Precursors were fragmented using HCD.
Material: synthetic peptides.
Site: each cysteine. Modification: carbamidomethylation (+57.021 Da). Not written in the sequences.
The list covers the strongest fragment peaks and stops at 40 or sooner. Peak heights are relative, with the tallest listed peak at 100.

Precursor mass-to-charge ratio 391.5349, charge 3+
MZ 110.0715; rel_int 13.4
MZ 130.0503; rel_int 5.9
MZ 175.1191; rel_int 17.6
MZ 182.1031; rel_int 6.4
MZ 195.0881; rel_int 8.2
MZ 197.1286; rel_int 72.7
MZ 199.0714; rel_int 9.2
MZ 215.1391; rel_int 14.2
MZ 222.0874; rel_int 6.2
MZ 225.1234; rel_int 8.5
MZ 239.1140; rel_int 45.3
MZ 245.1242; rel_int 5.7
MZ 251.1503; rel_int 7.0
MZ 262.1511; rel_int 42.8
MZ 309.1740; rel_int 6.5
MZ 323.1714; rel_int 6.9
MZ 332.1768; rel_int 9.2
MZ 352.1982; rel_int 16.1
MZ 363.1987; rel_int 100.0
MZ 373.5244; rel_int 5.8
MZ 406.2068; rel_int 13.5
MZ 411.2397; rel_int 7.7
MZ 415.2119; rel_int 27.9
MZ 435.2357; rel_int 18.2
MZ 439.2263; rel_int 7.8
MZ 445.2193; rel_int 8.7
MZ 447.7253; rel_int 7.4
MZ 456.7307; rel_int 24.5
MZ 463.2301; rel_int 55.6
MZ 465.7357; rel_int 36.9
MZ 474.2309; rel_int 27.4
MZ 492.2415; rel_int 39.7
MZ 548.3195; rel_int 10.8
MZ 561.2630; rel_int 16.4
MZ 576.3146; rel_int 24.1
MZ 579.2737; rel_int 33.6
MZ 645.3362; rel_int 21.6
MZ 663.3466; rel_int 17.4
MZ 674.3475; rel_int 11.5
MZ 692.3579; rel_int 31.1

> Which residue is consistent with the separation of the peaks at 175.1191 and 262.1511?
Difference 87.0320, in line with serine (S) (residue mass 87.0320).

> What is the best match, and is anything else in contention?
ELTHLSETSR
Certainty: confident, 99%

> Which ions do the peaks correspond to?
363.1987 = y3 | 463.2301 = b4-H2O | 239.1140 = int. TH | 262.1511 = y2 | 492.2415 = y4 | 465.7357 = y8++ | 579.2737 = y5 | 692.3579 = y6 | 415.2119 = y7++ | 474.2309 = y4-H2O | 456.7307 = y8-H2O++ | 576.3146 = b5-H2O | 175.1191 = y1 | 663.3466 = b6-H2O | 561.2630 = y5-H2O | 352.1982 = int. LTH | 215.1391 = a2 | 406.2068 = y7-H2O++ | 110.0715 = H immonium | 674.3475 = y6-H2O | 332.1768 = b6-H2O++ | 225.1234 = b2-H2O | 251.1503 = int. HL | 182.1031 = y3++ | 245.1242 = y2-NH3

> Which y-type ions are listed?
y1, y2, y3, y4, y5, y6, y7 and y8.

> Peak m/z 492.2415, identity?
m/z 492.2415 represents y4, namely the last 4 residues (ETSR), charge 1+.

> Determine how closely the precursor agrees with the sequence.
Expected m/z 391.5350; deviation -0.4 ppm.